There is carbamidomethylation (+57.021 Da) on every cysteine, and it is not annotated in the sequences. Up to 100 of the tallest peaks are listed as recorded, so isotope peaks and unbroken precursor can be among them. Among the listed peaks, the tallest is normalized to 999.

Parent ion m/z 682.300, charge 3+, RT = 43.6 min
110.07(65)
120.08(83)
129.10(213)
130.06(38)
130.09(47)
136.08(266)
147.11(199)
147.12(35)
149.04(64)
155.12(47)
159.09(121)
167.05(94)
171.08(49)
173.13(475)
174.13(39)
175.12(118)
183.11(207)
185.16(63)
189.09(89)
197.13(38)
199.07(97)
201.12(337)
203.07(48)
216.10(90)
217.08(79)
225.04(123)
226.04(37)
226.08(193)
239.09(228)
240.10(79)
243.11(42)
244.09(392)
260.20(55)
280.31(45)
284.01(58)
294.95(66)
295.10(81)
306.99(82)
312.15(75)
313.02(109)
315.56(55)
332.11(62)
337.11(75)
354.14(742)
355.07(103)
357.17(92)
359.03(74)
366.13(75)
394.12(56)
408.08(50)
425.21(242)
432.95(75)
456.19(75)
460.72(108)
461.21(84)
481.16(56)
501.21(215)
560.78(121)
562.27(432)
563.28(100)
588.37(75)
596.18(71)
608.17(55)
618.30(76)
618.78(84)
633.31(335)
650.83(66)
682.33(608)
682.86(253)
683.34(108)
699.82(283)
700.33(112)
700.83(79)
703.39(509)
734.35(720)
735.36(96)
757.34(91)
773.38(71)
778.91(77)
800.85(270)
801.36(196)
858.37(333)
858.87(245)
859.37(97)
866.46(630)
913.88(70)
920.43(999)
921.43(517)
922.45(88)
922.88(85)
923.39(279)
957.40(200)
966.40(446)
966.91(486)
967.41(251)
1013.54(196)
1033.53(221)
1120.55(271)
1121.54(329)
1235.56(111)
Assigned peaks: 175.12 (y1), 425.21 (y3), 562.27 (y4), 633.31 (y5), 734.35 (y6), 920.43 (y7), 460.72 (y7++), 1033.53 (y8), 1120.55 (y9), 560.78 (y9++), 1235.56 (y10), 618.30 (y10++), 699.82 (y11++), 757.34 (y12++), 800.85 (y13++), 858.37 (y14++), 922.88 (y15++), 966.40 (y16++), 201.12 (b2), 913.88 (y15-H2O++), 957.40 (y16-H2O++), 183.11 (b2-H2O), 312.15 (b3-H2O), 173.13 (a2), 189.09 (int(SE-CO)), 199.07 (int(SE-H2O)), 203.07 (int(DS)), 217.08 (int(SE)), 332.11 (int(SED)), 366.13 (int(SDY)), 394.12 (int(DYD)), 481.16 (int(DSDY)), 110.07 (Imm-H), 136.08 (Imm-Y), 159.09 (Imm-W), 174.13 (a2 iso1), 563.28 (y4 iso1), 700.33 (y11++ iso1), 700.83 (y11++ iso2), 735.36 (y6 iso1), 801.36 (y13++ iso1), 858.87 (y14++ iso1), 859.37 (y14++ iso2), 921.43 (y7 iso1), 966.91 (y16++ iso1), 967.41 (y16++ iso2), 1121.54 (y9 iso1)
Shortlist:
  LSEDSDYDSIWTAHSYR - 99%
Modified residues: none | Calculated monoisotopic mass: 2043.8810 Da | Intensity explained: 58% | Protein: Rho guanine nucleotide exchange factor 7 (ARHGEF7, Q14155) | Position in protein: 770-786 | Measured neutral mass: 2043.878 Da

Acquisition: The material is from Homo sapiens. Fragmentation used: HCD.